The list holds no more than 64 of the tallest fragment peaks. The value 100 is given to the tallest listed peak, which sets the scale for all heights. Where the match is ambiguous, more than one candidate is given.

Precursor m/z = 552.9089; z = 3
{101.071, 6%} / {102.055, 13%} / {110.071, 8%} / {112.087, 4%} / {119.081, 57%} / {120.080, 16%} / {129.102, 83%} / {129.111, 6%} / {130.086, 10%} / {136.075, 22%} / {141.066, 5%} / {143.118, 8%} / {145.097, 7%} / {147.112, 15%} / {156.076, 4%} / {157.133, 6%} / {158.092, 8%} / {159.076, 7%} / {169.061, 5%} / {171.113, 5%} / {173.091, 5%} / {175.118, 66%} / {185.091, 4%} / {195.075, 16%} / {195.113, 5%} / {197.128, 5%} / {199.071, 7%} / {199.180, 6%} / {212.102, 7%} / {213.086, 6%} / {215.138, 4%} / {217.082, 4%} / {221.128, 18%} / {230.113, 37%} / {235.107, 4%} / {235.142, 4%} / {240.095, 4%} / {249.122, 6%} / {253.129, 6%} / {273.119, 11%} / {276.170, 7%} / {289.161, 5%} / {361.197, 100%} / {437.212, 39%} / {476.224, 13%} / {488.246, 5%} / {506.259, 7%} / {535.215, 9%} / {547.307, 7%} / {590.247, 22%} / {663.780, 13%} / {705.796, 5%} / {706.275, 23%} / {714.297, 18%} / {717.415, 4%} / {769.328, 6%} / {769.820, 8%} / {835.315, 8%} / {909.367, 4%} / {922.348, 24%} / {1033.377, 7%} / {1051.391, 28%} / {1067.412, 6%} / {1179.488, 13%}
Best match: TQTFKESEDDDWR
Probability: 0.99
Modified residues: none; Molecular formula: C70H101N19O28; Calculated monoisotopic mass: 1655.7063 Da; Precursor mass error: -0.9 ppm; Bonds covered: 10 of 12; Source protein: CG-1 domain-containing protein (AXG93_3016s1380, A0A176WCI9); Protein positions: 820-832; Protein's organism: Marchantia polymorpha; Neutral mass: 1655.705 Da; Order taken from the database: T1-Q2
Labelled peaks: 101.07 -> imm Q, 102.06 -> imm E, 112.09 -> imm R-17, 120.08 -> imm F, 129.11 -> imm R, 158.09 -> y(1)-17, 175.12 -> y(1), 199.07 -> internal ES-18, 212.10 -> b(2)-18, 213.09 -> b(2)-17, 217.08 -> internal ES, 221.13 -> internal TF-28, 230.11 -> b(2), 249.12 -> internal TF, 276.17 -> internal FK, 361.20 -> y(2), 476.22 -> y(3), 506.26 -> internal TFKE, 590.25 -> y(9)(2+), 663.78 -> y(10)(2+), 705.80 -> y(11)-17(2+), 706.28 -> y(5), 714.30 -> y(11)(2+), 769.33 -> y(12)-18(2+), 769.82 -> y(12)-17(2+), 835.32 -> y(6), 922.35 -> y(7), 1033.38 -> y(8)-18, 1051.39 -> y(8), 1179.49 -> y(9)

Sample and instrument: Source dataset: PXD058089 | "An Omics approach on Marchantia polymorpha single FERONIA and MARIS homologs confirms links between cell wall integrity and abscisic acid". Material from Marchantia polymorpha was analysed. Recorded for this sample: run type: fraction series; material: thallus with rhizoids; pooled conditions: Tak-1, Tak-2, Mpfer-1, Mpmri-1; extract: strong cation exchange fractionation; fraction: SCX fraction 7. Protease for the digest: trypsin. MS2 spectra: HCD, acquired on Q Exactive Plus.